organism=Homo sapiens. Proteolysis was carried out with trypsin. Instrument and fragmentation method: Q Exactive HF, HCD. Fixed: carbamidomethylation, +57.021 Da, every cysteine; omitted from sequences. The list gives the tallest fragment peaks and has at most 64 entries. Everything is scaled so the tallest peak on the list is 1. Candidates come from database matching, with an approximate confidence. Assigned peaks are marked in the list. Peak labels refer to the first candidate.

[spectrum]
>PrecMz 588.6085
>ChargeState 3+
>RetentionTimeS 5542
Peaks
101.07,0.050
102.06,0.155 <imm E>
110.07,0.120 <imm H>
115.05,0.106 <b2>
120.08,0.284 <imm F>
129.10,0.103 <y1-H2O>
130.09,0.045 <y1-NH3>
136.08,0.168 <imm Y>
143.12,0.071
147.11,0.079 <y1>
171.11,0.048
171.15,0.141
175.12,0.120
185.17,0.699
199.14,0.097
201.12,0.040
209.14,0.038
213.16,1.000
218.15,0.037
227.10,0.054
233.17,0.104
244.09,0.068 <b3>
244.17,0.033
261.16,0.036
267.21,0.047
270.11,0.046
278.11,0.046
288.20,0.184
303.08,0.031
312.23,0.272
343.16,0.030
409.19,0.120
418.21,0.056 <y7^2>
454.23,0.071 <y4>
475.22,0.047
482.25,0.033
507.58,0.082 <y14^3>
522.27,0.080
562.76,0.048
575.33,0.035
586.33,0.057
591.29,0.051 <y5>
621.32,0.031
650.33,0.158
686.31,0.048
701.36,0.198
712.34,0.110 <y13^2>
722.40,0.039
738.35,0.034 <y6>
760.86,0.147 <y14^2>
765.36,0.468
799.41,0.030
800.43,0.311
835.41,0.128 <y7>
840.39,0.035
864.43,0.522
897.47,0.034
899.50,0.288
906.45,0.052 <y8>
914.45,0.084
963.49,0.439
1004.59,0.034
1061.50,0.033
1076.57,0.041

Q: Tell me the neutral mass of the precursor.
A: It is 1762.804 Da, since (m/z − 1.00728) × 3 gives that value.

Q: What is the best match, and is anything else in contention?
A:
* GGEPPGDTFAPFHGYSK [very strong, 99%]
Another precursor seems to contribute: VLVVDQLSM(ox)R [z=2] - y1 175.12, b2 213.16, b3 312.23, y3 409.19, y4 522.27, y5 650.33, y6 765.36, y7 864.43, y8 963.49, y9 1076.57